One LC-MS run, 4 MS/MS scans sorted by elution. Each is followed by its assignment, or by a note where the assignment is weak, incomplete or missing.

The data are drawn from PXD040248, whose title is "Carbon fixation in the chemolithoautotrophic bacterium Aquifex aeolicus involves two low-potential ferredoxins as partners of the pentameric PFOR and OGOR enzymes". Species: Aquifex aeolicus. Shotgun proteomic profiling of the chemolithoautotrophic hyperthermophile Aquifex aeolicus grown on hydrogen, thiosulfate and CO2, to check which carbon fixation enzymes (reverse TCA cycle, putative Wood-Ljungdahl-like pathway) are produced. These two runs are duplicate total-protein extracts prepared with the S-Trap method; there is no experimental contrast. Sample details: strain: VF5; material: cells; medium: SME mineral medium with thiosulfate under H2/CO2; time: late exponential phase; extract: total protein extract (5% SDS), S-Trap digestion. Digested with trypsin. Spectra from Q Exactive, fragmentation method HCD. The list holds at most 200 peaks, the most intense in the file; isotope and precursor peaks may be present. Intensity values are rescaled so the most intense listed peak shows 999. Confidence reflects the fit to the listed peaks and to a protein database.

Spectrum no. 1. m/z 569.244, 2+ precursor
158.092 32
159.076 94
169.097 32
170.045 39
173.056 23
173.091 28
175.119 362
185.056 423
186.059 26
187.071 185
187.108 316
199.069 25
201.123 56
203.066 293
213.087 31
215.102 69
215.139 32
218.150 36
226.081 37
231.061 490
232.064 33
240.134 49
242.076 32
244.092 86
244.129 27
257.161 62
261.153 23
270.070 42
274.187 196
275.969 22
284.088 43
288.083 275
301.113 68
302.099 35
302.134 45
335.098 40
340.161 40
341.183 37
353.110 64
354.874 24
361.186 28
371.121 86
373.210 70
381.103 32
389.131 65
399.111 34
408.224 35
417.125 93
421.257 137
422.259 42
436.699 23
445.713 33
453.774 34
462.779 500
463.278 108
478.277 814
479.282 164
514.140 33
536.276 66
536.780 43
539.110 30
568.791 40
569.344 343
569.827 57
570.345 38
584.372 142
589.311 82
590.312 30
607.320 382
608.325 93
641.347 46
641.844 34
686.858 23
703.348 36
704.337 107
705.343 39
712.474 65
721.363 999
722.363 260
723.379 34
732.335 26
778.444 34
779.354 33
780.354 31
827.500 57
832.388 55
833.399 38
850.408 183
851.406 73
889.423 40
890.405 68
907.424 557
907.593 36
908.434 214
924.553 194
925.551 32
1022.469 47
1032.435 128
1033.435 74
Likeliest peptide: DDGENEGFVR
Confidence: 0.99
Modifications: none; Share of listed intensity explained: 63%; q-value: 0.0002; Peptide ends: one end was not made by the enzyme
Peaks accounted for: y1 175.119; y2 274.187; y3 421.257; y4 478.277; y5 607.320; y6 721.363; y6^2 361.186; y7 850.408; y8 907.424; b2 231.061; b3 288.083; b4 417.125; y1-17 158.092; y2-17 257.161; y5-18 589.311; y6-18 703.348; y6-17 704.337; y7-18 832.388; y8-18 889.423; y8-17 890.405; b3-18 270.070; b4-18 399.111; b5-17 514.140; a2 203.066; a4 389.131; GE-28 internal 159.076; DG internal 173.056; GE internal 187.071; EN-18 internal 226.081; EN internal 244.092; DGE-18 internal 284.088; GEN internal 301.113; DGE internal 302.099; b2 isotope 232.064; y3 isotope 422.259; y4 isotope 479.282; y5-18 isotope 590.312; y5 isotope 608.325; y6-17 isotope 705.343; y6 isotope 722.363; y7 isotope 851.406; y8 isotope 908.434

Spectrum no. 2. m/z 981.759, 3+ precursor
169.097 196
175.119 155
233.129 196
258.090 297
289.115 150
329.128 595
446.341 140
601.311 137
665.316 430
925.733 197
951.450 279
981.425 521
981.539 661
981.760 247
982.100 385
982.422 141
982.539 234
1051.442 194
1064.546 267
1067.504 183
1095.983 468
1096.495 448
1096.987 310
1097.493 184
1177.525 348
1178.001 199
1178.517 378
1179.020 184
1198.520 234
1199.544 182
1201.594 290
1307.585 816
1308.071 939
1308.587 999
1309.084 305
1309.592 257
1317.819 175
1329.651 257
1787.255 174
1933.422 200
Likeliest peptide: APC[Carbamidomethyl]PYYGEC[Carbamidomethyl]GGC[Carbamidomethyl]QIQHLNYEEQLR picked at isotope +1
Confidence: 0.90
Modifications: carbamidomethylation on C3, carbamidomethylation on C9 and carbamidomethylation on C12; Share of listed intensity explained: 41%; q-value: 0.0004
Peaks accounted for: y1 175.119; y7 951.450; y8 1064.546; y9 1201.594; y9^2 601.311; y10 1329.651; y18^2 1095.983; y19^2 1177.525; y21^2 1307.585; b2 169.097; b3 329.128; precursor^3 981.425; PC[Carbamidomethyl] internal 258.090; precursor^3 isotope 981.760; precursor^3 2nd isotope 982.100

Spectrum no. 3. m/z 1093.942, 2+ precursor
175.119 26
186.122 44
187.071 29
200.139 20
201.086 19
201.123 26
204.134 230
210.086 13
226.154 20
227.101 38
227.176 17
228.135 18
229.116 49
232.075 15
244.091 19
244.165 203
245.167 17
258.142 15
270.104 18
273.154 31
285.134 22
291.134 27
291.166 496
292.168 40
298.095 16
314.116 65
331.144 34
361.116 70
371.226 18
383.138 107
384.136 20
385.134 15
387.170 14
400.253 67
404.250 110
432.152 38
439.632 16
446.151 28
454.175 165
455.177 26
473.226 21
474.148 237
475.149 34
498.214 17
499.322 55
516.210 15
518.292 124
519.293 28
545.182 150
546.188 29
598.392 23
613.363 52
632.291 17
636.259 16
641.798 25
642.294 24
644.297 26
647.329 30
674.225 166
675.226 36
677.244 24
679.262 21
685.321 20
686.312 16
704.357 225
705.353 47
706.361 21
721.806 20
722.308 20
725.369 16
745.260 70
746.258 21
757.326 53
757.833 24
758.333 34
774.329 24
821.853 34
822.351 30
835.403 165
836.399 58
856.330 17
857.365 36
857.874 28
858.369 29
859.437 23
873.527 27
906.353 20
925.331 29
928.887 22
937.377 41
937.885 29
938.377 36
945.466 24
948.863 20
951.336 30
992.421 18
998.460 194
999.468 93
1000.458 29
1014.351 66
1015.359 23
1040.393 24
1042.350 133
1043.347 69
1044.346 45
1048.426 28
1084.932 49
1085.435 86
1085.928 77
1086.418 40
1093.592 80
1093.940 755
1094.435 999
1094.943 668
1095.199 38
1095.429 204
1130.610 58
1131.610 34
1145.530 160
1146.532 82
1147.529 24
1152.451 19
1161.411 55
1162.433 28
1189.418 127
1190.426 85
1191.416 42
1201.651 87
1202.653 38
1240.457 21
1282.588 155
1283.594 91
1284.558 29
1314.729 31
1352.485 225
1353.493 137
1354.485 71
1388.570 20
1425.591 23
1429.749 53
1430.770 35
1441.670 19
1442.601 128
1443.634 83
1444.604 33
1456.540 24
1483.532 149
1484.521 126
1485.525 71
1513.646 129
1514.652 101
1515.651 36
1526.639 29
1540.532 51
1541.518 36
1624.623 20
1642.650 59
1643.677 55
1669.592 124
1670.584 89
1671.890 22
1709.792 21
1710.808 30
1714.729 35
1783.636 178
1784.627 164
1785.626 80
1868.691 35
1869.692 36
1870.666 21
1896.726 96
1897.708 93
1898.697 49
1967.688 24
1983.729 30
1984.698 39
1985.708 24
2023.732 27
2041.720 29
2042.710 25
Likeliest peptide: C[Pyro-carbamidomethyl]GLC[Carbamidomethyl]AEAC[Carbamidomethyl]HFYMGENISGK
Confidence: 0.70
Other candidates: anything else, probability 0.30
Peaks accounted for: y2 204.134; y3 291.166; y4 404.250; y5 518.292; y6 647.329; y7 704.357; y8 835.403; y9 998.460; y10 1145.530; y11 1282.588; y11^2 641.798; y12 1442.601; y12^2 721.806; y13 1513.646; y13^2 757.326; y14^2 821.853; y15^2 857.365; y16^2 937.377; b3 314.116; b4 474.148; b5 545.182; b6 674.225; b7 745.260; b9 1042.350; b10 1189.418; b11 1352.485; b12 1483.532; b13 1540.532; b14 1669.592; b15 1783.636; b16 1896.726; b16^2 948.863; b17 1983.729; y2-18 186.122; y3-18 273.154; y12-17 1425.591; b18-17 2023.732; a4 446.151; a9 1014.351; precursor-18^2 1084.932; precursor-17^2 1085.435; precursor^2 1093.940; GE internal 187.071; NI-28 internal 200.139; AE internal 201.086; IS internal 201.123; NI internal 228.135; C[Carbamidomethyl]A internal 232.075; EN internal 244.091; ISG internal 258.142; HF internal 285.134; C[Carbamidomethyl]H internal 298.095; GLC[Carbamidomethyl] internal 331.144; C[Carbamidomethyl]AE internal 361.116; C[Carbamidomethyl]AEA internal 432.152; y3 isotope 292.168; b4 isotope 475.149; y5 isotope 519.293; b5 isotope 546.188; y11^2 isotope 642.294; b6 isotope 675.226; y12^2 isotope 722.308; b7 isotope 746.258; y13^2 isotope 757.833; y13^2 2nd isotope 758.333; y14^2 isotope 822.351; y8 isotope 836.399; y15^2 isotope 857.874; y15^2 2nd isotope 858.369; y16^2 isotope 937.885; y9 isotope 999.468; a9 isotope 1015.359; b9 isotope 1043.347; b9 2nd isotope 1044.346; precursor-17^2 isotope 1085.928; precursor^2 isotope 1094.435; precursor^2 2nd isotope 1094.943; y10 isotope 1146.532; y10 2nd isotope 1147.529; b10 isotope 1190.426; y11 isotope 1283.594; b11 isotope 1353.493; b11 2nd isotope 1354.485; y13 isotope 1514.652; y13 2nd isotope 1515.651; b14 isotope 1670.584; b15 isotope 1784.627; b15 2nd isotope 1785.626

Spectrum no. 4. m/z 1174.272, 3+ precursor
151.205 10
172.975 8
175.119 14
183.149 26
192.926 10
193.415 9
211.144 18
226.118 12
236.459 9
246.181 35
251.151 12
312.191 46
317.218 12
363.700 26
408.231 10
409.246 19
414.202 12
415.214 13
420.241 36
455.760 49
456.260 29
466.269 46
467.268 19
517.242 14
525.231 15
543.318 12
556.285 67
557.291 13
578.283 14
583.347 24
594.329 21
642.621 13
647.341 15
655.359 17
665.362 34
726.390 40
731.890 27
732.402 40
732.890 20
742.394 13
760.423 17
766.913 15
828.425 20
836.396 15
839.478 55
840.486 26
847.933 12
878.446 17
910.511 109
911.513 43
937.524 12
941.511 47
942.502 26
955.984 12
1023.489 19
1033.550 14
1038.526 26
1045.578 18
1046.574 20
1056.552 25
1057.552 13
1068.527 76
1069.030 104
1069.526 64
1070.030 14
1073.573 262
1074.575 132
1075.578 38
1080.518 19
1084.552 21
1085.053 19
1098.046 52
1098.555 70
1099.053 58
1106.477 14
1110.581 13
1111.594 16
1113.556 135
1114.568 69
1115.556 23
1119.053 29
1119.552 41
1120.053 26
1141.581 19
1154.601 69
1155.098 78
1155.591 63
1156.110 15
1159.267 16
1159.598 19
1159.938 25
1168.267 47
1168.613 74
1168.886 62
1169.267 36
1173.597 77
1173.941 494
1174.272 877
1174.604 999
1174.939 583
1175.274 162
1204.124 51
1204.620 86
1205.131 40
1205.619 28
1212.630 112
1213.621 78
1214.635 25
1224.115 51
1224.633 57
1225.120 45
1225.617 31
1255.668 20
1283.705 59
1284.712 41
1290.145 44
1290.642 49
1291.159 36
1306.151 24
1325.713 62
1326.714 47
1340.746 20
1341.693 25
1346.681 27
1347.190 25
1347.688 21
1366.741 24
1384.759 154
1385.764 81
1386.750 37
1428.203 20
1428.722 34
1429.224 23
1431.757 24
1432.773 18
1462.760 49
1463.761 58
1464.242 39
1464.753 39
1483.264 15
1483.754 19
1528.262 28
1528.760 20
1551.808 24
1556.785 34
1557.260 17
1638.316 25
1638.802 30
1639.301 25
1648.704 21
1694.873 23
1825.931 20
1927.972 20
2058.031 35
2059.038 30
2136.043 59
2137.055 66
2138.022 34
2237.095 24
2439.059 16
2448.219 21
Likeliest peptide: RANVDVAIAYPITPQSETMHLVGDLYAQGYVK picked at isotope +1
Confidence: 0.99
Modifications: none; Share of listed intensity explained: 78%; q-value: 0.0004
Peaks accounted for: y2 246.181; y3 409.246; y4 466.269; y5 594.329; y6 665.362; y7 828.425; y8 941.511; y9 1056.552; y10 1113.556; y11 1212.630; y12 1325.713; y13 1462.760; y13^2 731.890; y15 1694.873; y15^2 847.933; y17^2 955.984; y19 2136.043; y19^2 1068.527; y20 2237.095; y20^2 1119.053; y22^2 1224.115; b5 556.285; b6 655.359; b7 726.390; b7^2 363.700; b8 839.478; b8^2 420.241; b9 910.511; b9^2 455.760; b10 1073.573; b12 1283.705; b13 1384.759; b17 1825.931; b19 2058.031; b20^2 1098.046; b21^2 1154.601; b22^2 1204.124; b24^2 1290.145; b25^2 1346.681; b26^2 1428.203; b27^2 1463.761; y9-18 1038.526; y30-17^2 1638.316; b13-18 1366.741; b14-18^2 732.402; a10 1045.578; precursor-17^3 1168.267; precursor^3 1173.941; PI-28 internal 183.149; PI internal 211.144; PQ internal 226.118; HL internal 251.151; PIT internal 312.191; TPQS internal 414.202; b9^2 isotope 456.260; y4 isotope 467.268; b5 isotope 557.291; b8 isotope 840.486; b9 isotope 911.513; a10 isotope 1046.574; y9 isotope 1057.552; y19^2 isotope 1069.030; y19^2 2nd isotope 1069.526; y19^2 3rd isotope 1070.030; b10 isotope 1074.575; b10 2nd isotope 1075.578; b20^2 isotope 1098.555; b20^2 2nd isotope 1099.053; y10 isotope 1114.568; y20^2 isotope 1119.552; y20^2 2nd isotope 1120.053; b21^2 isotope 1155.098; b21^2 2nd isotope 1155.591; precursor^3 isotope 1174.272; precursor^3 2nd isotope 1174.604; precursor^3 3rd isotope 1174.939; b22^2 isotope 1204.620; b22^2 2nd isotope 1205.131; b12 isotope 1284.712; b24^2 isotope 1290.642; y12 isotope 1326.714; b25^2 isotope 1347.190; b25^2 2nd isotope 1347.688; b13 isotope 1385.764; b19 isotope 2059.038; y19 isotope 2137.055